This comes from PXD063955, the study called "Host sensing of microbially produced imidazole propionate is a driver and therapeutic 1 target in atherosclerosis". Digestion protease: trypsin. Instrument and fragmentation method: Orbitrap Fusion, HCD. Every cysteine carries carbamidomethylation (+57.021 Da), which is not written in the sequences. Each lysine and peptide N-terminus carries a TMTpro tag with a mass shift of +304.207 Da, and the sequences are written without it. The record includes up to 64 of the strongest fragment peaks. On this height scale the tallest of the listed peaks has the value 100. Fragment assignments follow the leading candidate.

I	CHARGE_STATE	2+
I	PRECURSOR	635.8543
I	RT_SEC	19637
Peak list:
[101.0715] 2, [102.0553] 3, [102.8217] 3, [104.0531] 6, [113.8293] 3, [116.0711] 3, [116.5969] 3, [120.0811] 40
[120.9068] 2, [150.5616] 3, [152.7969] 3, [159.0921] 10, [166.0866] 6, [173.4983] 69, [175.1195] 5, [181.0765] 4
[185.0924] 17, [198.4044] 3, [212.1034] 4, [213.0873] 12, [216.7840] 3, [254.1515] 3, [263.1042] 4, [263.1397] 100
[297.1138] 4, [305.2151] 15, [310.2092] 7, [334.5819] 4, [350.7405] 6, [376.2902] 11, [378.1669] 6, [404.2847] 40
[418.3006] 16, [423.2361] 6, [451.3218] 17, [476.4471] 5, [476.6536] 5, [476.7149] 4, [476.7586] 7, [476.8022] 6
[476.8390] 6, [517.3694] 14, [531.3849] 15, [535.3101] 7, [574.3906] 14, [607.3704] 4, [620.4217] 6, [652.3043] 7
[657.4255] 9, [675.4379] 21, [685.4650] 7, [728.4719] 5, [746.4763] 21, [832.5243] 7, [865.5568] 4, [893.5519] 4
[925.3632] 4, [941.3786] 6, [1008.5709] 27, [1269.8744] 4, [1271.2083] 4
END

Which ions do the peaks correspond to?
y1 +F at 166.0866 | y2 +P at 263.1397 | y3 +D at 378.1669 | b1 +V at 404.2847 | b2 +L at 517.3694 | b3 +G at 574.3906 | b4 +T at 675.4379 | b5 +A at 746.4763 | b6 +F at 893.5519 | b7 +D at 1008.5709 | b4-H2O at 657.4255 | b5-H2O at 728.4719 | a1 at 376.2902 | int(DP-CO) at 185.0924 | int(DP) at 213.0873 | int(FD) at 263.1042 | imm(F) at 120.0811 | cleaved tag at 305.2151

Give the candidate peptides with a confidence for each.
VLGTAFDPF [near certain, 99%]

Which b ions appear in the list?
b1, b2, b3, b4, b5, b6 and b7.